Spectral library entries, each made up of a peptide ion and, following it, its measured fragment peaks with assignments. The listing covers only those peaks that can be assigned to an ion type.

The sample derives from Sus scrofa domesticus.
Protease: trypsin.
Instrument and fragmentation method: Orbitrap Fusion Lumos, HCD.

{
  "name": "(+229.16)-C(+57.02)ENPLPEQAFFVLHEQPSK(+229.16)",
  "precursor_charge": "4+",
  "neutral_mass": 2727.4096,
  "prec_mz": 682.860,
  "peaks": [[110.071,92,"H immonium"],[120.081,98,"F immonium"],[230.170,483,"cleaved tag"],[355.161,165,"internal PEQ"],[366.180,37,"internal AFF"],[376.276,304,"y1"],[377.156,33,"internal HEQ-H2O"],[380.192,48,"internal LHE"],[390.201,132,"b1"],[395.167,31,"internal HEQ"],[426.198,71,"internal PEQA"],[463.307,52,"y2"],[477.763,35,"y6(2+)"],[519.243,179,"b2"],[560.360,358,"y3"],[573.266,37,"internal PEQAF"],[605.291,93,"a3"],[633.286,999,"b3"],[670.408,32,"y4-H2O"],[671.393,78,"y4-NH3"],[688.419,76,"y4"],[720.333,32,"internal PEQAFF"],[730.338,71,"b4"],[799.452,25,"y5-H2O"],[815.427,62,"a5"],[817.460,122,"y5"],[843.422,80,"b5"],[954.519,131,"y6"],[1067.603,73,"y7"]]
}
Match confidence: 99%

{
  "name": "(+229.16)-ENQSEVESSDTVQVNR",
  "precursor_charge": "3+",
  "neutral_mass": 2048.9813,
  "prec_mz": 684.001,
  "peaks": [[158.092,95,"y1-NH3"],[173.128,40,"internal TV-CO"],[175.119,380,"y1"],[183.113,85,"internal TV-H2O"],[189.087,35,"internal SE-CO"],[199.071,138,"internal SE-H2O"],[201.123,79,"internal TV"],[217.082,96,"internal SE"],[228.134,66,"internal VQ"],[229.118,71,"internal EV"],[230.170,366,"cleaved tag"],[272.135,141,"y2-NH3"],[286.103,67,"internal ESS-H2O"],[289.162,134,"y2"],[304.114,51,"internal ESS"],[329.181,45,"internal TVQ"],[331.218,46,"a1"],[359.213,146,"b1"],[371.204,47,"y3-NH3"],[388.230,135,"y3"],[391.146,34,"internal SSDT"],[445.261,36,"a2"],[473.256,291,"b2"],[498.278,36,"y4-H2O"],[499.262,82,"y4-NH3"],[516.289,265,"y4"],[573.320,150,"a3"],[601.315,422,"b3"],[615.357,169,"y5"],[660.351,131,"a4"],[670.336,213,"b4-H2O"],[688.346,358,"b4"],[716.404,357,"y6"],[789.393,318,"a5"],[799.378,102,"b5-H2O"],[800.366,62,"b5-NH3"],[817.388,999,"b5"],[831.431,161,"y7"],[888.463,68,"a6"],[916.456,166,"b6"],[918.463,156,"y8"],[987.483,37,"y9-H2O"],[1005.494,259,"y9"],[1028.481,36,"b7-NH3"],[1045.499,85,"b7"],[1116.526,67,"y10-H2O"],[1134.537,123,"y10"],[1233.606,36,"y11"]]
}
Match confidence: 99%

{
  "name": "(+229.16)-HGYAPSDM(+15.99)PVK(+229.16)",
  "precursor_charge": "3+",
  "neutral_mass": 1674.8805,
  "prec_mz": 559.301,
  "peaks": [[110.071,246,"H immonium"],[136.075,84,"Y immonium"],[141.102,53,"internal AP-CO"],[157.097,33,"internal PS-CO"],[167.081,42,"internal PS-H2O"],[169.097,69,"internal AP"],[169.133,90,"internal PV-CO"],[185.092,72,"internal PS"],[197.128,35,"internal PV"],[230.170,999,"cleaved tag"],[282.108,135,"internal PSD-H2O"],[286.702,90,"y3(2+)"],[294.161,64,"b3(2+)"],[300.119,207,"internal PSD"],[329.679,68,"b4(2+)"],[339.234,64,"a1"],[367.229,183,"b1"],[371.155,27,"internal APSD"],[376.276,767,"y1"],[424.250,289,"b2"],[447.154,52,"internal PSDM(+15.99)"],[475.344,281,"y2"],[479.235,75,"b7(2+)"],[537.968,87,"parent-CH4SO(3+)"],[572.397,737,"y3"],[587.314,566,"b3"],[630.356,165,"a4"],[655.435,54,"y4-CH4SO"],[658.351,609,"b4"],[857.492,44,"y6-CH4SO"],[957.462,131,"b7"],[1040.501,55,"b8-CH4SO"]]
}
Match confidence: 99%

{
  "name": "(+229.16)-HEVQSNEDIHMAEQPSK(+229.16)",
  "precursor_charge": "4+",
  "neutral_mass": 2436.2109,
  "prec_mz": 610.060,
  "peaks": [[110.071,821,"H immonium"],[230.170,999,"cleaved tag"],[248.639,99,"b2(2+)"],[280.684,79,"y3(2+)"],[362.203,68,"b4(2+)"],[367.229,345,"b1"],[376.276,461,"y1"],[463.308,423,"y2"],[468.277,71,"a2"],[496.272,585,"b2"],[560.360,630,"y3"],[576.261,96,"b8-NH3(2+)"],[584.775,167,"b8(2+)"],[595.340,401,"b3"],[671.392,173,"y4-NH3"],[701.340,58,"b10-NH3(2+)"],[709.845,81,"b10(2+)"],[723.399,120,"b4"],[810.430,73,"b5"],[817.466,115,"y5"],[888.496,92,"y6"],[1019.540,61,"y7"],[1151.517,80,"b8-NH3"],[1168.541,174,"b8"],[1281.625,68,"b9"]]
}
Match confidence: 99%

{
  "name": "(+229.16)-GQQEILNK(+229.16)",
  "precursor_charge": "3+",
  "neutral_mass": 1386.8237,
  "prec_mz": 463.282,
  "peaks": [[230.170,999,"cleaved tag"],[287.191,141,"b1"],[376.276,430,"y1"],[387.255,83,"a2"],[398.224,64,"b2-NH3"],[415.250,270,"b2"],[473.292,83,"y2-NH3"],[490.319,347,"y2"],[515.314,147,"a3"],[526.281,22,"b3-NH3"],[543.309,364,"b3"],[603.402,209,"y3"],[644.356,245,"a4"],[655.325,26,"b4-NH3"],[672.351,479,"b4"],[716.486,36,"y4"],[757.439,28,"a5"],[785.435,36,"b5"]]
}
Match confidence: 99%